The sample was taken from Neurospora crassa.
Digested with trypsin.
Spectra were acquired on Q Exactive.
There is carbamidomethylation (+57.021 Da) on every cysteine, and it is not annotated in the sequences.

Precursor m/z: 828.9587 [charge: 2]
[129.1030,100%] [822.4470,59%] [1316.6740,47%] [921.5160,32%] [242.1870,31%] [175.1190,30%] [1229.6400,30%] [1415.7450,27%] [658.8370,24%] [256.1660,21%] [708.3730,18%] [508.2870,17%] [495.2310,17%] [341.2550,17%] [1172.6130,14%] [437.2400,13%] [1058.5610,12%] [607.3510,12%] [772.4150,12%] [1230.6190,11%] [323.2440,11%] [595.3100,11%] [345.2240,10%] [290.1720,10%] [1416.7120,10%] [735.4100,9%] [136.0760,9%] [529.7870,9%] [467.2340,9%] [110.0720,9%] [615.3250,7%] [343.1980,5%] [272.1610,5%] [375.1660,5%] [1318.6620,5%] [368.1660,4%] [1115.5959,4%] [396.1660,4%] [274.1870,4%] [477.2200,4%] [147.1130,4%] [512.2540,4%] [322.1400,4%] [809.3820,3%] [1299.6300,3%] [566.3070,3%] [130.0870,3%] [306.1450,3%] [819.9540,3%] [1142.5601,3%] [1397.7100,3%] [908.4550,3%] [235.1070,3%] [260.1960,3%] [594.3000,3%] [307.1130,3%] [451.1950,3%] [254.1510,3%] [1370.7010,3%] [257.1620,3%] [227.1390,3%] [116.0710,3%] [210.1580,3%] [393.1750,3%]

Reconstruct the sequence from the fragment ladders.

The precursor, m/z 828.9587 with charge state 2+, has neutral mass 1655.903 Da.

y ions, from the C-terminus, starting at water plus a proton (19.018):
y1 175.1190: +156.1012 = R
y2 274.1870: +99.0680 = V
y3 345.2240: +71.0370 = A
y4 508.2870: +163.0630 = Y
y5 607.3510: +99.0640 = V
y6 735.4100: +128.0590 = Q
y7 822.4470: +87.0370 = S
y8 921.5160: +99.0690 = V
y9 1058.5610: +137.0450 = H
y10 1115.5959: +57.0349 = G
y11 1172.6130: +57.0171 = G
y12 1229.6400: +57.0270 = G
y13 1316.6740: +87.0340 = S
y14 1415.7450: +99.0710 = V
From the end of the y ladder to the whole peptide (MH+): 241.17 = a gap consistent with K + L/I

Start at 1.007 (a proton) and follow the b series from the N-terminus:
b2 242.1870: +241.1797 = a gap consistent with K + L/I
b3 341.2550: +99.0680 = V

Together the steps give {241.1797}VSGGGHVSQVYAVR, with each open stretch written as its mass.

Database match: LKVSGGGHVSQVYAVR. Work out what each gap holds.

Gap 241.1797 -> LK (241.179)
Its calculated mass is 1655.911 Da, and the precursor gives 1655.903.

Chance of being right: 0.99
Labelled peaks: 110.0720 is immonium H, 136.0760 is immonium Y, 175.1190 is y(1)+, 235.1070 is internal YA, 242.1870 is b(2)+, 257.1620 is y(2)-NH3+, 274.1870 is y(2)+, 323.2440 is b(3)-H2O+, 341.2550 is b(3)+, 345.2240 is y(3)+, 508.2870 is y(4)+, 529.7870 is y(9)++, 566.3070 is b(12)-H2O++, 607.3510 is y(5)+, 615.3250 is y(12)++, 658.8370 is y(13)++, 708.3730 is y(14)++, 735.4100 is y(6)+, 772.4150 is y(15)++, 819.9540 is prec-H2O++, 822.4470 is y(7)+, 921.5160 is y(8)+, 1058.5610 is y(9)+, 1115.5959 is y(10)+, 1172.6130 is y(11)+, 1229.6400 is y(12)+, 1299.6300 is y(13)-NH3+, 1316.6740 is y(13)+, 1397.7100 is y(14)-H2O+, 1415.7450 is y(14)+